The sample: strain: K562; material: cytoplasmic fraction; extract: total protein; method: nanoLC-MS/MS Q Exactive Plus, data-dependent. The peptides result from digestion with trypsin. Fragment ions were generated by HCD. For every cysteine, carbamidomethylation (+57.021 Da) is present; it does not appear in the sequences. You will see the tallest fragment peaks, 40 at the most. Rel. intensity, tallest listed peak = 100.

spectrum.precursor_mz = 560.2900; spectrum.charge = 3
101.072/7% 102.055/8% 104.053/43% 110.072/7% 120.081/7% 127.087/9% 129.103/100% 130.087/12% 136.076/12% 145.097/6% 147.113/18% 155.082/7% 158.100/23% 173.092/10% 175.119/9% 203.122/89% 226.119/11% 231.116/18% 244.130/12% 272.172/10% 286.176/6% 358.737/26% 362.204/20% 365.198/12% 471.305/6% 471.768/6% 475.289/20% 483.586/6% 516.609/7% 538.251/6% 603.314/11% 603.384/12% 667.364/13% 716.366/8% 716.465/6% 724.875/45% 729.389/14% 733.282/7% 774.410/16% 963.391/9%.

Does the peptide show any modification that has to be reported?
No, none to report.

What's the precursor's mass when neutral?
In daltons, 1677.848, from (m/z − 1.00728) × 3.

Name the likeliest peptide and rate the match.
MVDKMDQDLKISQK (prob. 99%)

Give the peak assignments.
147.113 y1
362.204 y3
475.289 y4
603.384 y5
716.465 y6
358.737 y6^2+
603.314 y10^2+
667.364 y11^2+
724.875 y12^2+
483.586 y12^3+
774.410 y13^2+
516.609 y13^3+
231.116 b2
963.391 b8
129.103 y1-H2O
130.087 y1-NH3
173.092 y3-NH3^2+
471.768 y8-NH3^2+
716.366 y12-NH3^2+
203.122 a2
244.130 internal DK
101.072 imm(Q)
104.053 imm(M)